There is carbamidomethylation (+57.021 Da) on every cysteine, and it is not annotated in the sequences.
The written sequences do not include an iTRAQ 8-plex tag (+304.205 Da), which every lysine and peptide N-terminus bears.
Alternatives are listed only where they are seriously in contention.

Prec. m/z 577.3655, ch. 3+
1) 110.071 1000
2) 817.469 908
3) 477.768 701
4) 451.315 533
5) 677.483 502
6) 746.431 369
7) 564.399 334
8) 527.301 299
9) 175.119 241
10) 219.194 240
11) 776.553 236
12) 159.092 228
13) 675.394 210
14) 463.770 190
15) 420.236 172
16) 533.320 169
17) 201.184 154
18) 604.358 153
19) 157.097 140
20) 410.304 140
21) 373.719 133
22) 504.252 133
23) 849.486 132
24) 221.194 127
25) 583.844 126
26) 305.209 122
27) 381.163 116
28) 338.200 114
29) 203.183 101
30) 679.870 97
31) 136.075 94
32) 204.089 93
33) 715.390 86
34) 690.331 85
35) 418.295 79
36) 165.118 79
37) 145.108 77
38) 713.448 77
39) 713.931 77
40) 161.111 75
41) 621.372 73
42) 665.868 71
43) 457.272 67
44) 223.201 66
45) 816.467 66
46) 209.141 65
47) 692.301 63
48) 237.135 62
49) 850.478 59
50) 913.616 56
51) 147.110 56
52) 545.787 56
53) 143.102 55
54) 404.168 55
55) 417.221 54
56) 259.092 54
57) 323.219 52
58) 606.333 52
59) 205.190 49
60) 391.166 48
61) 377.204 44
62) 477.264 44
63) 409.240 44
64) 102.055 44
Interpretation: DIAAAAHVLLK (prob. 0.99)
Formula: C65[13C]14H136N20[15N]2O20
Precursor mass error: +2.0 ppm
Protein match: Selenoprotein O (PTTT1_LOCUS21081, A0A8J9X4F9)
Position in protein: 84-94
Observed mass: 1729.075 Da
Residues the ladder does not order: none
Fragment ions: 110.071: Imm-H, 817.469: b6, 477.768: b7++, 451.315: y1, 677.483: y3, 746.431: b5, 564.399: y2, 527.301: b8++, 776.553: y4, 675.394: b4, 420.236: b1, 533.320: b2, 604.358: b3, 583.844: b9++, 305.209: intact tag, 237.135: internal-HV, 913.616: y5

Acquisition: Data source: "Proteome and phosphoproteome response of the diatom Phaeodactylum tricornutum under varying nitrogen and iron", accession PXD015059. The sample is from Phaeodactylum tricornutum. Sample details: material: cells. The peptides come from proteins digested with trypsin. Spectra from LTQ Orbitrap Velos.